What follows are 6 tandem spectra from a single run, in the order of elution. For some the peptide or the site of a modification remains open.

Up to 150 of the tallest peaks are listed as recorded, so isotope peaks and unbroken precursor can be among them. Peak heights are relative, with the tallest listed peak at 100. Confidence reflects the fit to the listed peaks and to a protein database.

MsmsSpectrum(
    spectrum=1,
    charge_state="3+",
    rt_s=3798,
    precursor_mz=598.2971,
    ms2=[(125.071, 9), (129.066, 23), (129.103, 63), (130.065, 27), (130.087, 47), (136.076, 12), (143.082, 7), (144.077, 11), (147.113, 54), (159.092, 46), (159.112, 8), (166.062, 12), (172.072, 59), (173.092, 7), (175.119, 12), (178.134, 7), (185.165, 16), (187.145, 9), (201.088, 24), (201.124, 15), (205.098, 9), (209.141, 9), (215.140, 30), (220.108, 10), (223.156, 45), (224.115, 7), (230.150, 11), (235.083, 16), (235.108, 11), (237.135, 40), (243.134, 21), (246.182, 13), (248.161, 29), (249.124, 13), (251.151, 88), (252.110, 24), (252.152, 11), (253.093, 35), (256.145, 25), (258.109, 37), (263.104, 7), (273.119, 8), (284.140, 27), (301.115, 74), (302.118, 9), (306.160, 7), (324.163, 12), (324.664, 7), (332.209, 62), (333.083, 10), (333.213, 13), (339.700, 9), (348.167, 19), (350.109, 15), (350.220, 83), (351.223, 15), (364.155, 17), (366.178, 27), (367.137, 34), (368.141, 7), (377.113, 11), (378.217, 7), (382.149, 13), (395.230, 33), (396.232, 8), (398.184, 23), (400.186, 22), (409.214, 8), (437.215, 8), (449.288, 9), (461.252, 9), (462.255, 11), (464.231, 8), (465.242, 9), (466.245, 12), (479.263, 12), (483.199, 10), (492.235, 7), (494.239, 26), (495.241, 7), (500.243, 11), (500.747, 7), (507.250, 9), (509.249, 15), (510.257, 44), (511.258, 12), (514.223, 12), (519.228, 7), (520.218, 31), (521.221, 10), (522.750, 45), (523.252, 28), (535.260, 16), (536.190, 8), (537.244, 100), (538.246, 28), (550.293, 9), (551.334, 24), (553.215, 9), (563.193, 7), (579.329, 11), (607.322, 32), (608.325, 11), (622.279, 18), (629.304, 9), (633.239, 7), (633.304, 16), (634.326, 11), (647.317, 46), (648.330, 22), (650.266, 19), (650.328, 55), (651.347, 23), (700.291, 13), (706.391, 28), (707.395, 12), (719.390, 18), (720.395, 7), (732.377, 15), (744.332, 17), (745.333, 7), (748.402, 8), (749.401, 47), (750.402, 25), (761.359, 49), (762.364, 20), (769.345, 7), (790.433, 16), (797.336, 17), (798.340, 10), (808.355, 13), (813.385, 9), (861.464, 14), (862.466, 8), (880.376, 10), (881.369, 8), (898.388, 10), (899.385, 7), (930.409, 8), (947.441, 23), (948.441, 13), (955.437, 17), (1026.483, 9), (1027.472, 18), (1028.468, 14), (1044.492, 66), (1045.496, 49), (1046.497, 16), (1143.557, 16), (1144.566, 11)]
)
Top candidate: (+43.01)-GAEVHLVPWNHDFTK
Reliability: 0.99
Intensity explained: 52% | Precursor neutral mass: 1791.869 Da | Residues the ladder does not order: G1-A2
Peak assignments: 147.113 y1, 248.161 y2, 395.230 y3, 510.257 y4, 647.317 y5, 324.163 y5++, 761.359 y6, 947.441 y7, 1044.492 y8, 522.750 y8++, 1143.557 y9, 172.072 b2, 301.115 b3, 400.186 b4, 537.244 b5, 650.328 b6, 749.401 b7, 129.103 y1-H2O, 130.087 y1-NH3, 230.150 y2-H2O, 629.304 y5-H2O, 744.332 y6-NH3, 930.409 y7-NH3, 1026.483 y8-H2O, 1027.472 y8-NH3, 519.228 b5-H2O, 144.077 a2, 273.119 a3, 509.249 a5, 348.167 EVH-H2O internal, 350.220 VHL internal, 366.178 EVH internal, 367.137 NHD internal, 398.184 PWN internal, 437.215 AEVH internal, 449.288 VHLV internal, 479.263 EVHL internal, 553.215 WNHD internal, 650.266 PWNHD internal, 797.336 PWNHDF internal, 159.092 immonium W, 302.118 b3 iso1, 324.664 y5++ iso1, 351.223 VHL internal iso1, 368.141 NHD internal iso1, 396.232 y3 iso1, 511.258 y4 iso1, 523.252 y8++ iso1, 538.246 b5 iso1, 745.333 y6-NH3 iso1, 750.402 b7 iso1, 762.364 y6 iso1, 798.340 PWNHDF internal iso1, 948.441 y7 iso1, 1028.468 y8-NH3 iso1, 1045.496 y8 iso1, 1046.497 y8 iso2, 1144.566 y9 iso1

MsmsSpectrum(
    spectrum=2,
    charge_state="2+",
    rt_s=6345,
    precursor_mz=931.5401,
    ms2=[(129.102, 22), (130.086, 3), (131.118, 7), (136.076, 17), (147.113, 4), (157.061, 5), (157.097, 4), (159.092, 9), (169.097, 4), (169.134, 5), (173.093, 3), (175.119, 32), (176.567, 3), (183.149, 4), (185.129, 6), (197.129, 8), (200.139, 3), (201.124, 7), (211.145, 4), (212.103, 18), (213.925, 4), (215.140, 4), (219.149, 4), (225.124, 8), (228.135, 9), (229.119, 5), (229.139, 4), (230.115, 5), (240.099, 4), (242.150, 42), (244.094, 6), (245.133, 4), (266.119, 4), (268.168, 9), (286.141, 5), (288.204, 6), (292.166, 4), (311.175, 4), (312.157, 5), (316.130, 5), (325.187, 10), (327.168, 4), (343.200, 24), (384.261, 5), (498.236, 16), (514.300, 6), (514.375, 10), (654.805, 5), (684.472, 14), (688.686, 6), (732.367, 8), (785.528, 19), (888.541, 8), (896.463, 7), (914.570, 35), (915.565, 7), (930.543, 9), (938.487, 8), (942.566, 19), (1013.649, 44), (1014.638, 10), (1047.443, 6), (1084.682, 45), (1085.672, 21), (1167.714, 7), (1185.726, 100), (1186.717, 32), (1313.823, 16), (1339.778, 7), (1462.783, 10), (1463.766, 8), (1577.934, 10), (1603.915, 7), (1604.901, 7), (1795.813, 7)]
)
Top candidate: (+43.01)-LQTYKTAVETAVLLLR
Reliability: 0.70
Also possible: LQTYK(+43.01)TAVETAVLLLR [0.30]
The doubt is over which residue is modified.
Precursor neutral mass: 1861.066 Da
Peak assignments for the first candidate: 175.119 y1, 288.204 y2, 514.375 y4, 785.528 y7, 914.570 y8, 1013.649 y9, 1084.682 y10, 1185.726 y11, 1313.823 y12, 1577.934 y14, 157.097 b1, 384.261 y3-NH3, 1167.714 y11-H2O, 129.102 a1, 173.093 TA internal, 201.124 VE-CO internal, 212.103 QT-H2O internal, 229.119 VE internal, 230.115 QT internal, 292.166 YK internal, 136.076 immonium Y

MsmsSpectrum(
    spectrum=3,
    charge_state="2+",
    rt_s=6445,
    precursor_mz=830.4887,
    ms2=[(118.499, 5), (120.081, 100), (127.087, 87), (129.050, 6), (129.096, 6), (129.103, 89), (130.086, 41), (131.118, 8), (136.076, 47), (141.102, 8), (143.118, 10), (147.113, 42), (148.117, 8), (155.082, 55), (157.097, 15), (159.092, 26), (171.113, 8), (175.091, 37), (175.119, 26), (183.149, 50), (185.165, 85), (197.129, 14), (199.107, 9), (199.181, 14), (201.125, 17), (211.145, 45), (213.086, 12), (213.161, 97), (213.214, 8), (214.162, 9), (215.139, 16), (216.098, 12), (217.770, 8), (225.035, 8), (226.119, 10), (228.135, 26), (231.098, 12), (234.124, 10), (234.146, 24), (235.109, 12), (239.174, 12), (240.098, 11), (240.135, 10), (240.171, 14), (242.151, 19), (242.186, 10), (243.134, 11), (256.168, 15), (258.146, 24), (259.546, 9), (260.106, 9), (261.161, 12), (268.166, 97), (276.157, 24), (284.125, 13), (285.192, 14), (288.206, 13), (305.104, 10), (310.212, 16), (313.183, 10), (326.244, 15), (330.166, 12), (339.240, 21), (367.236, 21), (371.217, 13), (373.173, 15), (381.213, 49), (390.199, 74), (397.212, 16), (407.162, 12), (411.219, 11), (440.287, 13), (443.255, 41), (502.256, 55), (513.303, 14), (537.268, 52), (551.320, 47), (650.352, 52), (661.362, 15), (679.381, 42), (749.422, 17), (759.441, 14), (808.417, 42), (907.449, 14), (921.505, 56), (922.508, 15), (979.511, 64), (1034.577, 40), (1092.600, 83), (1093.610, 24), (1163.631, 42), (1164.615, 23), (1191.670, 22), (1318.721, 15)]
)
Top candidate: (+43.01)-VLLKEILEQGLFSK
Reliability: 0.85
Also possible: VLLK(+43.01)EILEQGLFSK [0.10]
The doubt is over which residue is modified.
Intensity explained: 27% | Precursor neutral mass: 1658.963 Da | Residues the ladder does not order: L3-K4, G10-L11
Peak assignments for the first candidate: 147.113 y1, 234.146 y2, 381.213 y3, 551.320 y5, 679.381 y6, 808.417 y7, 921.505 y8, 1034.577 y9, 1163.631 y10, 759.441 y13++, 256.168 b2, 129.103 y1-H2O, 130.086 y1-NH3, 661.362 y6-H2O, 120.081 immonium F, 148.117 y1 iso1, 922.508 y8 iso1

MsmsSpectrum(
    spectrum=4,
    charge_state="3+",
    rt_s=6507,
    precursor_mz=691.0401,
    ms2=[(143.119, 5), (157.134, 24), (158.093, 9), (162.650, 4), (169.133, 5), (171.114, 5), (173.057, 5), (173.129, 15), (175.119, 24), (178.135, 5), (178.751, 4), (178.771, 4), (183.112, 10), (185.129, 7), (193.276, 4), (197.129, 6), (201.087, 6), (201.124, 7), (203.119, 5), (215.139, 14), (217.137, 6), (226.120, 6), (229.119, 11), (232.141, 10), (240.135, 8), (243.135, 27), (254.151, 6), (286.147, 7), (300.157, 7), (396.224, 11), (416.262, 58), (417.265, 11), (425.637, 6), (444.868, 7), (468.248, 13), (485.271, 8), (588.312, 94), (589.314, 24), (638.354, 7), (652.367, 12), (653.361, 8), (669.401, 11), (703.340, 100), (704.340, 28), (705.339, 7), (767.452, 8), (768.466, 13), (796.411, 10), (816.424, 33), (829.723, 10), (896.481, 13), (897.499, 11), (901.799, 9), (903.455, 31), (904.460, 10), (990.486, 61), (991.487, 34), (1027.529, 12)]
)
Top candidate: (+43.01)-AIEKLAVEALSSLDGDLAGR
Reliability: 0.98
Intensity explained: 81% | Precursor neutral mass: 2070.098 Da | Residues the ladder does not order: A1-K4, L5-A6, A9-L10, G15-D16, L17-A18
Peak assignments: 175.119 y1, 232.141 y2, 416.262 y4, 588.312 y6, 703.340 y7, 816.424 y8, 903.455 y9, 990.486 y10, 485.271 b4, 669.401 b6, 768.466 b7, 897.499 b8, 158.093 y1-NH3, 468.248 b4-NH3, 652.367 b6-NH3, 143.119 AV-CO internal, 157.134 LA-CO internal, 171.114 AV internal, 173.057 DG internal, 173.129 LS-CO internal, 183.112 LS-H2O internal, 185.129 LA internal, 201.087 EA internal, 201.124 LS internal, 215.139 IE-CO internal, 229.119 VE internal, 243.135 IE internal, 300.157 AVE internal, 417.265 y4 iso1, 589.314 y6 iso1, 704.340 y7 iso1, 705.339 y7 iso2, 904.460 y9 iso1, 991.487 y10 iso1

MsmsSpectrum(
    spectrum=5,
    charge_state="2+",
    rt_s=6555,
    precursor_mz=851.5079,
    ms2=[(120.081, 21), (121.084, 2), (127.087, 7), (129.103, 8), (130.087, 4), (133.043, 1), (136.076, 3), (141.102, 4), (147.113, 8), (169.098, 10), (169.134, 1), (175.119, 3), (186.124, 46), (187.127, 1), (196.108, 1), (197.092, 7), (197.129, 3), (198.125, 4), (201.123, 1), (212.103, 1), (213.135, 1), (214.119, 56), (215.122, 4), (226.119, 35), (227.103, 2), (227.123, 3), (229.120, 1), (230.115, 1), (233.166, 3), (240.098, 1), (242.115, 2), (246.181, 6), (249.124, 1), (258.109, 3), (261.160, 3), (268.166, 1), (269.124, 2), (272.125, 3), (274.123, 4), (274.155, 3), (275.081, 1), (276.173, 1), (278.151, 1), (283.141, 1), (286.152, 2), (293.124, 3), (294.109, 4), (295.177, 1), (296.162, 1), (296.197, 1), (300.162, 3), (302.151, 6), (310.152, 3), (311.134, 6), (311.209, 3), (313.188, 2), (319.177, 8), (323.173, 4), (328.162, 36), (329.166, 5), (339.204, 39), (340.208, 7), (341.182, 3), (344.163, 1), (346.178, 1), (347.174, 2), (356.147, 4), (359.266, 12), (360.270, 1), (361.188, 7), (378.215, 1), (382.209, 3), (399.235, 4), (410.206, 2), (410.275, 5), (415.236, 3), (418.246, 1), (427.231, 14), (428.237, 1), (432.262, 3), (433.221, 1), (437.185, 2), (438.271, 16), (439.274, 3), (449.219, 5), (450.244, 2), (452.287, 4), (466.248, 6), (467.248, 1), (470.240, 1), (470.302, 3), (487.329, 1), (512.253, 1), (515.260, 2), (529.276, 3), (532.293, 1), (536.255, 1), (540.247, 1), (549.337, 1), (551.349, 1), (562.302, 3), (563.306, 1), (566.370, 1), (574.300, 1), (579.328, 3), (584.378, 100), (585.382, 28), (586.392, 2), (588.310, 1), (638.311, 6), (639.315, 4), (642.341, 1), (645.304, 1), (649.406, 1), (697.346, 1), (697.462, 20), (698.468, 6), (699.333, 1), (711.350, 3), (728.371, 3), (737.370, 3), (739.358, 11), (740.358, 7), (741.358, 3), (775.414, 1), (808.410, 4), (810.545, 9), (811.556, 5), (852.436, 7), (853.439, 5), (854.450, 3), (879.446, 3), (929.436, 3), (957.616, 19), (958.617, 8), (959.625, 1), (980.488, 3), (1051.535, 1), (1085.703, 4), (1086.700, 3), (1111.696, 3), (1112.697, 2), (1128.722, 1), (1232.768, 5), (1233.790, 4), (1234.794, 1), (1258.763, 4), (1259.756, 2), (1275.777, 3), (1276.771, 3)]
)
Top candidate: NVNVFK(+43.01)FIIPQIVK
Reliability: 0.99
Intensity explained: 73% | Precursor neutral mass: 1701.001 Da | Residues the ladder does not order: N1-V2
Peak assignments: 147.113 y1, 246.181 y2, 359.266 y3, 487.329 y4, 584.378 y5, 697.462 y6, 810.545 y7, 957.616 y8, 1128.722 y9, 1275.777 y10, 214.119 b2, 328.162 b3, 427.231 b4, 574.300 b5, 129.103 y1-H2O, 130.087 y1-NH3, 470.302 y4-NH3, 1111.696 y9-NH3, 1258.763 y10-NH3, 196.108 b2-H2O, 197.092 b2-NH3, 310.152 b3-H2O, 311.134 b3-NH3, 410.206 b4-NH3, 728.371 b6-NH3, 186.124 a2, 399.235 a4, 198.125 PQ-CO internal, 226.119 PQ internal, 233.166 FI-CO internal, 261.160 FI internal, 313.188 VNV internal, 319.177 FK(+43.01) internal, 339.204 IPQ internal, 361.188 NVF internal, 418.246 VFK(+43.01) internal, 432.262 K(+43.01)FI internal, 438.271 PQIV internal, 452.287 IIPQ internal, 466.248 FK(+43.01)F internal, 579.328 FK(+43.01)FI internal, 120.081 immonium F, 121.084 immonium F iso1, 187.127 a2 iso1, 215.122 b2 iso1, 227.123 PQ internal iso1, 329.166 b3 iso1, 340.208 IPQ internal iso1, 360.270 y3 iso1, 428.237 b4 iso1, 439.274 PQIV internal iso1, 467.248 FK(+43.01)F internal iso1, 585.382 y5 iso1, 698.468 y6 iso1, 811.556 y7 iso1, 958.617 y8 iso1, 959.625 y8 iso2, 1112.697 y9-NH3 iso1, 1259.756 y10-NH3 iso1, 1276.771 y10 iso1

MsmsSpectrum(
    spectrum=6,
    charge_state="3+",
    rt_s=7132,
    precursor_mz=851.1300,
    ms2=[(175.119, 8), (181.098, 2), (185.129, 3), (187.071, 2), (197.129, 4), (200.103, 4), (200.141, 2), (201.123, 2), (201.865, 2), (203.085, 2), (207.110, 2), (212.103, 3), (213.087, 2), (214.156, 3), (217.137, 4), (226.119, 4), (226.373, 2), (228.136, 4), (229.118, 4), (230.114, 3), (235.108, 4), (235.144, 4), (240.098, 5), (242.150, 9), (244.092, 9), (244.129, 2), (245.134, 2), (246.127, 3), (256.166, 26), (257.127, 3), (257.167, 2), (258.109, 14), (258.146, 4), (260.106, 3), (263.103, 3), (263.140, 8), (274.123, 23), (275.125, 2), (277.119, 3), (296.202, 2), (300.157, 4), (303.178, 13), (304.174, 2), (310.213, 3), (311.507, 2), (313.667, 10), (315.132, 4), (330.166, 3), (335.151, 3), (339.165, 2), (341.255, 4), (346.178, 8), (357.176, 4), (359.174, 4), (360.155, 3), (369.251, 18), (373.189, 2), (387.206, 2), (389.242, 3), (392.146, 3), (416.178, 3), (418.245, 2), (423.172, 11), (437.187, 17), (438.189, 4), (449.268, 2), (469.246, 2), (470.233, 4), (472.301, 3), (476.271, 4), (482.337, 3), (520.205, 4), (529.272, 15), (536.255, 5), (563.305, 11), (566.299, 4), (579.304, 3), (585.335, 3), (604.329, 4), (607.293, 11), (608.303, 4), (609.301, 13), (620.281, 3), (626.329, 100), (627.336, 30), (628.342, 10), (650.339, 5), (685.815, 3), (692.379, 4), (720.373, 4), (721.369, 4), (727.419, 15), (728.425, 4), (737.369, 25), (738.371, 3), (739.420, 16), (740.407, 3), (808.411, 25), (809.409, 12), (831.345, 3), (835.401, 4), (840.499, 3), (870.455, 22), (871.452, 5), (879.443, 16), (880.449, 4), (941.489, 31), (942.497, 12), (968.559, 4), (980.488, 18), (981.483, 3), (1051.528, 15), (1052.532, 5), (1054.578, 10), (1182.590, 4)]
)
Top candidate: AALIMQVLQLTADQIAMLPPEQR as its M+1 isotope
Reliability: 0.85
Also possible: another sequence or form [0.15]
Intensity explained: 54% | Precursor neutral mass: 2550.368 Da (M+1 peak) | Residues the ladder does not order: A1-L3, M5-V7, L10-Q14, P20-E21
Peak assignments: 175.119 y1, 303.178 y2, 529.272 y4, 626.329 y5, 313.667 y5++, 739.420 y6, 870.455 y7, 941.489 y8, 1054.578 y9, 256.166 b3, 369.251 b4, 727.419 b7, 840.499 b8, 968.559 b9, 609.301 y5-NH3, 341.255 a4, 185.129 AL internal, 187.071 AD internal, 200.141 QV-CO internal, 203.085 AM internal, 214.156 LQ-CO internal, 217.137 IM-CO internal, 228.136 QV internal, 230.114 EQ-CO internal, 240.098 EQ-H2O internal, 242.150 LQ internal, 244.092 DQ internal, 245.134 IM internal, 258.109 EQ internal, 260.106 MQ internal, 315.132 ADQ internal, 357.176 DQI internal, 359.174 MQV internal, 373.189 IMQ internal, 416.178 TADQ internal, 257.167 b3 iso1, 627.336 y5 iso1, 628.342 y5 iso2, 728.425 b7 iso1, 871.452 y7 iso1, 942.497 y8 iso1

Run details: The analysed material came from Homo sapiens. The study proposes a Null-Test strategy based on random matching to check whether peptide identification algorithms in shotgun proteomics tend to make mistakes or over-fit, validating target-decoy FDR estimation. A single human shotgun proteomics run is provided as test data. Shotgun proteomics of human sample analysed on a Q Exactive. Recorded for this sample: method: shotgun proteomics, Q Exactive. The proteins had been digested by trypsin. Spectra were acquired by HCD fragmentation.